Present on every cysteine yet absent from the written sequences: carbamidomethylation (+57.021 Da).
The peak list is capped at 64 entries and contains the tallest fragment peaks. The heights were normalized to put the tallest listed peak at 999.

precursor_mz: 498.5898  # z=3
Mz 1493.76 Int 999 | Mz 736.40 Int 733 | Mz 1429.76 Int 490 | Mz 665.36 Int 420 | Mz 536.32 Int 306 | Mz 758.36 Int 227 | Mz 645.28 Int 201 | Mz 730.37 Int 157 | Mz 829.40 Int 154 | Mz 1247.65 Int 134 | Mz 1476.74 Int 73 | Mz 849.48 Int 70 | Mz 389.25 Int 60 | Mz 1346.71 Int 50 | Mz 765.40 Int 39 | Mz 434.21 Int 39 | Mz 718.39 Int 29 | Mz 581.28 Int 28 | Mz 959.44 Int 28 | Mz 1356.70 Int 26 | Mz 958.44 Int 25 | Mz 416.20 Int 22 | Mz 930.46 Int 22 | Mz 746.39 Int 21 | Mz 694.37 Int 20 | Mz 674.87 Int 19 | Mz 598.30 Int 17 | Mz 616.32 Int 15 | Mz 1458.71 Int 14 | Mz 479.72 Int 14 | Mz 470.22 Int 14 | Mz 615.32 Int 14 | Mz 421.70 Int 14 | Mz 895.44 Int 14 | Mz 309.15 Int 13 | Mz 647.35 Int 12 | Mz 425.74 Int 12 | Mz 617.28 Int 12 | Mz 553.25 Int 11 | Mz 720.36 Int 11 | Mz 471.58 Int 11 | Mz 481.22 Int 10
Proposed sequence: M(ox)VNHFIAEFK(hib)R [highly likely, 90%]
Mass error: -1.4 ppm
Matched intensity: 81%
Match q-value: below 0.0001
Taxon: Mus musculus
Neutral mass: 1492.748 Da
Order taken from the database: M1-V2, N3-F5, K10-R11
Annotation:
mz,ion
1493.76,precursor
736.40,y5
665.36,y4
536.32,y3
758.36,b6
645.28,b5
730.37,a6
829.40,b7
1247.65,y9
849.48,y6
389.25,y2
765.40,b7-CH4SO
434.21,b4-CH4SO
718.39,y5-H2O
581.28,b5-CH4SO
959.44,b8 13C
958.44,b8
694.37,b6-CH4SO
479.72,b8^2+
615.32,y9-H2O^2+
647.35,y4-H2O

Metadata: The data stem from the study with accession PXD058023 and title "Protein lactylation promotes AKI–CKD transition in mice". The sample comes from Mus musculus. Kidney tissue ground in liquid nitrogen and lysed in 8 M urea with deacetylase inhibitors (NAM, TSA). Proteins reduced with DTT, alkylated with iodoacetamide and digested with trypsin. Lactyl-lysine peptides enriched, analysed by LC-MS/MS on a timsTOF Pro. Experimental condition: material: kidney. Protease used: trypsin. MS used: timsTOF Pro. These are deconvoluted peaks, so an ion of higher charge, the precursor included, can appear at its 1+ m/z.